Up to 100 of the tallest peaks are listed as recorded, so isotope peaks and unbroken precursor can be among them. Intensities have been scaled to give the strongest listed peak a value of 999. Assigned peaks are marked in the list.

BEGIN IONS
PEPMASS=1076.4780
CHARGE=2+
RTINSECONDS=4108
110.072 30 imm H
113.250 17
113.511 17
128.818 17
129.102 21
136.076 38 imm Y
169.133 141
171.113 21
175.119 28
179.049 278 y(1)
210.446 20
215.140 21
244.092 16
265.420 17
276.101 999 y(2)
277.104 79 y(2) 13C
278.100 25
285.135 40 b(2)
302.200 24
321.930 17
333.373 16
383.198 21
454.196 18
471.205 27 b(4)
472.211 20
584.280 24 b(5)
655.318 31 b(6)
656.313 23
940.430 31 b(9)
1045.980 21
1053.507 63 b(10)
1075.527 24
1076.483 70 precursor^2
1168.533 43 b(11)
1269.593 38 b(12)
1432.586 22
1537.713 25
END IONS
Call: HFADLAGNNLDTYTM[Oxidation]PVPC[Carbamidomethyl], 99%
Calculated monoisotopic mass: 2150.9401 Da | Mass error: +0.6 ppm | Matched intensity: 75% | Bond coverage: 10 of 18 | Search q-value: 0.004 | Species: Phaeodactylum tricornutum | Measured neutral mass: 2150.941 Da | Peptide ends: one end was not made by the enzyme | Order not shown by the fragments: H1-F2, A3-D4, G7-N9, Y13-V17

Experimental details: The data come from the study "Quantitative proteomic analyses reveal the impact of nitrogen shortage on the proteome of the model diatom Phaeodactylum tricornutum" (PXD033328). Organism(s): Phaeodactylum tricornutum. Experimental condition: strain: Pt1 CCMP2561; material: cells; time: 7 days. Peptides were generated by digestion with trypsin. Setup: Q Exactive HF, HCD.